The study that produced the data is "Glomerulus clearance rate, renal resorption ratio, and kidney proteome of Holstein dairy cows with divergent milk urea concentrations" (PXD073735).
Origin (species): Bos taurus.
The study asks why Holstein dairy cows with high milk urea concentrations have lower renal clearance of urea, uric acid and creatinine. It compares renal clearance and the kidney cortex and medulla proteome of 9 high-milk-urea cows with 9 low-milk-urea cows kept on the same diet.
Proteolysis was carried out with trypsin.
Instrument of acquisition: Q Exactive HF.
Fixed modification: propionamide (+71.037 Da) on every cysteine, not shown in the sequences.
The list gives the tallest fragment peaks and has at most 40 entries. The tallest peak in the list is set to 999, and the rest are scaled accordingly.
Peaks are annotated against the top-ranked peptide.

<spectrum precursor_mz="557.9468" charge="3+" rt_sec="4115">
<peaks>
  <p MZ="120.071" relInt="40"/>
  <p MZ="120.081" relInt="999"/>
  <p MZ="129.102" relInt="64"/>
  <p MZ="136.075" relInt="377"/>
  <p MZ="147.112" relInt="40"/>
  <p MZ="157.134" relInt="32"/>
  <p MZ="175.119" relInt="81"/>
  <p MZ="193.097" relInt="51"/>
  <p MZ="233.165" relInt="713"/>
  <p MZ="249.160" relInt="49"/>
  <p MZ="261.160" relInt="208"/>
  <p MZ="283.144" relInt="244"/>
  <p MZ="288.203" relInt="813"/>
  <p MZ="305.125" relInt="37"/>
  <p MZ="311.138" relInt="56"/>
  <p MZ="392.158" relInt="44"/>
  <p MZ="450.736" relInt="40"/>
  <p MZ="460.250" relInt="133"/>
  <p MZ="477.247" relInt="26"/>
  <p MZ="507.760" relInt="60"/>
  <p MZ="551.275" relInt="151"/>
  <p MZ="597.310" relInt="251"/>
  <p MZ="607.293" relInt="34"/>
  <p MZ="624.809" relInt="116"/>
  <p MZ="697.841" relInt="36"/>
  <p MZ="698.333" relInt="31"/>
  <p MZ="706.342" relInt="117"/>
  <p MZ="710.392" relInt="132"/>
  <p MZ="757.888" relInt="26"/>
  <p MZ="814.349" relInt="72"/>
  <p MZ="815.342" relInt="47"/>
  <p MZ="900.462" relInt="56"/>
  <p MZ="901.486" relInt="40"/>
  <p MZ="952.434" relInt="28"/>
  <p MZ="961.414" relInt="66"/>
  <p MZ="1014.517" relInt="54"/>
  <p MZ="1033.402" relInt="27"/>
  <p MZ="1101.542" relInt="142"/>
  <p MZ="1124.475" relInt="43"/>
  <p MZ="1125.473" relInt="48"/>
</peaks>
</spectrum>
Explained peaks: 175.119 is y1; 288.203 is y2; 460.250 is y4; 597.310 is y5; 710.392 is y6; 900.462 is y7; 450.736 is y7(2+); 1014.517 is y8; 507.760 is y8(2+); 1101.542 is y9; 551.275 is y9(2+); 624.809 is y10(2+); 706.342 is y11(2+); 261.160 is b2; 233.165 is a2; 283.144 is internal-YF-CO; 305.125 is internal-NW(kyn); 311.138 is internal-YF; 392.158 is internal-SNW(kyn); 120.081 is immonium F; 136.075 is immonium Y
Proposed sequence: FLYFSNW(kyn)LHGDLR (highly likely)
PTMs: oxidation to kynurenine on W7 | Theoretical neutral mass: 1670.8205 Da | Bonds covered: 10 of 12 | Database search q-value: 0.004 | Protein: Methanethiol oxidase (SELENBP1, Q2KJ32) | Organism: Bos taurus | Stretches of unproven order: F1-L2, G10-D11